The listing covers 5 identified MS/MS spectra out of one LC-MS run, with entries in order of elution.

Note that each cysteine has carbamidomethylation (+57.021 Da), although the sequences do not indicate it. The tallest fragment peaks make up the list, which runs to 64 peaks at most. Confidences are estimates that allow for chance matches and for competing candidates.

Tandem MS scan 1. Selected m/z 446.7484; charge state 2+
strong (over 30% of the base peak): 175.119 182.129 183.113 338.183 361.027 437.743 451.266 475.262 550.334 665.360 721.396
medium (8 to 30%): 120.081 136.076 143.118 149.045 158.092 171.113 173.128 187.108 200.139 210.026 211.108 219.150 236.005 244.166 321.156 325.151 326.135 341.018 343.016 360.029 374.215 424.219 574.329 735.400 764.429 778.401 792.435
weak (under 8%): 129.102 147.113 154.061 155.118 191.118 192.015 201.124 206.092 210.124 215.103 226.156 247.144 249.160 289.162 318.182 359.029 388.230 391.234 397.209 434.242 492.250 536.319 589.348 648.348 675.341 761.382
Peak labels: 175.119 y1 +R, 338.183 y2 +Y, 451.266 y3 +I, 550.334 y4 +V, 665.360 y5 +D, 764.429 y6 +V, 158.092 y1-NH3, 321.156 y2-NH3, 434.242 y3-NH3, 210.124 b2-H2O, 211.108 b2-NH3, 325.151 b3-H2O, 326.135 b3-NH3, 424.219 b4-H2O, 200.139 a2, 437.743 precursor-H2O++, 187.108 internal VD-CO, 215.103 internal VD, 136.076 imm. Y
Interpretation: QVDVIYR
ID confidence: near certain
Precursor mass error: +0.9 ppm

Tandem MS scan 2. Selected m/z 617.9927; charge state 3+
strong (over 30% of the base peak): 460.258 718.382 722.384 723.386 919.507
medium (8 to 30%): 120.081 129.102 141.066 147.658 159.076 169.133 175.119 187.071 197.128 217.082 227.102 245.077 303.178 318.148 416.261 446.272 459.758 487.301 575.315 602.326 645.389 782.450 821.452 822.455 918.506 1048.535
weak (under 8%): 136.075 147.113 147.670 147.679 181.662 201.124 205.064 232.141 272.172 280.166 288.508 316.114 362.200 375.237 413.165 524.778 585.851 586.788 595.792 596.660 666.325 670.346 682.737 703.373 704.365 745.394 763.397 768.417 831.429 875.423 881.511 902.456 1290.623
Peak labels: 147.113 y1 +K, 645.389 y6, 782.450 y7 +H, 881.511 y8 +V, 718.382 y13++, 318.148 b3 +IGM(ox), 129.102 y1-H2O, 596.660 precursor-CH4SO+++
Interpretation: IGM(ox)VPQDDVVHGQLTVK
ID confidence: very likely
Precursor mass error: +0.1 ppm

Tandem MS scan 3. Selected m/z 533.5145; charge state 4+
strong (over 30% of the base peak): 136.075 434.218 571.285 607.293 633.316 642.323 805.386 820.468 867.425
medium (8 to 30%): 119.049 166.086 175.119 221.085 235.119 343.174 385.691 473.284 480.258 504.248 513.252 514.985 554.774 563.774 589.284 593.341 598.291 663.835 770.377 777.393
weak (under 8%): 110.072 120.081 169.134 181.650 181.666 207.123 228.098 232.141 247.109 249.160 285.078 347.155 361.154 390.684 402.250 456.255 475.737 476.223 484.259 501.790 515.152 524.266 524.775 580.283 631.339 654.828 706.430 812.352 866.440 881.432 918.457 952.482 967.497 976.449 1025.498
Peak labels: 175.119 y1 +R, 232.141 y2 +G, 402.250 y4 +AV, 473.284 y5 +A, 633.316 y6 +C, 770.377 y7 +H, 385.691 y7++, 867.425 y8 +P, 434.218 y8++, 1025.498 y10 +GT, 513.252 y10++, 563.774 y11++ +T, 607.293 y12++ +S, 663.835 y13++ +L, 343.174 b3 +RAD, 456.255 b4 +I, 571.285 b5 +D, 642.323 b6 +A, 805.386 b7 +Y, 475.737 y9-H2O++, 476.223 y9-NH3++, 504.248 y10-H2O++, 554.774 y11-H2O++, 598.291 y12-H2O++, 654.828 y13-H2O++, 777.393 a7, 207.123 internal PH-CO, 235.119 internal PH, 347.155 internal STGT, 110.072 imm. H, 136.075 imm. Y
Interpretation: RADIDAYLSTGTPHCAAVGR
ID confidence: near certain
Precursor mass error: +0.6 ppm

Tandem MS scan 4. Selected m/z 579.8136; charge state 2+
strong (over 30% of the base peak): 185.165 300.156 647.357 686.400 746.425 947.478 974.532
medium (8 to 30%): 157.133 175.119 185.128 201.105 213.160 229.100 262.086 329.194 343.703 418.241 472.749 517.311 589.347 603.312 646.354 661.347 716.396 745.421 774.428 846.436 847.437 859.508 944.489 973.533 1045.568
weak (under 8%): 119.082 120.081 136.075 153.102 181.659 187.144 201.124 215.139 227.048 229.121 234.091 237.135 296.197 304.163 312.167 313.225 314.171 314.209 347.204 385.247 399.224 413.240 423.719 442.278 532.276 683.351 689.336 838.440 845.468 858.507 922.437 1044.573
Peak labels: 175.119 y1 +R, 304.163 y2 +E, 532.276 y4 +EV, 603.312 y5 +A, 716.396 y6 +L, 847.437 y7 +M, 944.489 y8 +P, 472.749 y8++, 215.139 b2 +IT, 187.144 a2
Interpretation: ITPMLAEVER
ID confidence: near certain
Precursor mass error: +1.0 ppm
Looks chimeric with: IADLVEVAATR [z=2] - 185.128 b2, 300.156 b3, 347.204 y3, 413.240 b4, 418.241 y4, 517.311 y5, 646.354 y6, 745.421 y7, 858.507 y8, 973.533 y9, 1044.573 y10

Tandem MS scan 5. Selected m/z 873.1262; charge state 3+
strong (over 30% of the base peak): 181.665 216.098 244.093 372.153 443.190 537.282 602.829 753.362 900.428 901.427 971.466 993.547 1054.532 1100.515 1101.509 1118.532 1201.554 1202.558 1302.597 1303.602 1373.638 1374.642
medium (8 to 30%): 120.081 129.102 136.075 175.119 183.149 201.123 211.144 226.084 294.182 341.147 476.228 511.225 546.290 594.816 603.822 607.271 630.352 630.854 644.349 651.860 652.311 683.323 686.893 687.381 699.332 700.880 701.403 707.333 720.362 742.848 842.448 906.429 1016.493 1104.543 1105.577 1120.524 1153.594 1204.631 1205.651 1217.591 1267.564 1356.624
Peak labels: 175.119 y1 +R, 476.228 y4 +PGM(ox), 607.271 y5 +M, 720.362 y6 +I, 1118.532 y10, 1217.591 y11 +V, 211.144 b2 +IP, 993.547 b8, 1204.631 b10 +PN, 602.829 b10++, 700.880 b12++ +PV, 1054.532 y10-CH4SO, 1100.515 y10-H2O, 1101.509 y10-NH3, 537.282 b9-NH3++, 183.149 a2, 136.075 imm. Y
Interpretation: IPLYQIHQPNPVVPDSVIMPGM(ox)R
ID confidence: very likely
Precursor mass error: +0.4 ppm
Looks chimeric with: NEQATTEAFTDGWFK [z=2] - 244.093 b2, 294.182 y2, 372.153 b3, 443.190 b4, 652.311 y5, 900.428 y7, 971.466 y8, 1201.554 y10, 1302.597 y11, 1373.638 y12

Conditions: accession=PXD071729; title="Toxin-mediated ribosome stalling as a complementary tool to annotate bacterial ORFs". The sample originates from Mycobacterium tuberculosis H37Rv. The study uses induction of the ribosome-stalling toxin VapC4 in Mycobacterium tuberculosis to find newly synthesized proteins and help annotate open reading frames. A vapC4 expression plasmid was induced (or not) with anhydrotetracycline in a parental strain and a vapBC4 deletion strain, and nascent proteins were labelled and enriched. The protease here was trypsin. The instrument used was Orbitrap Eclipse.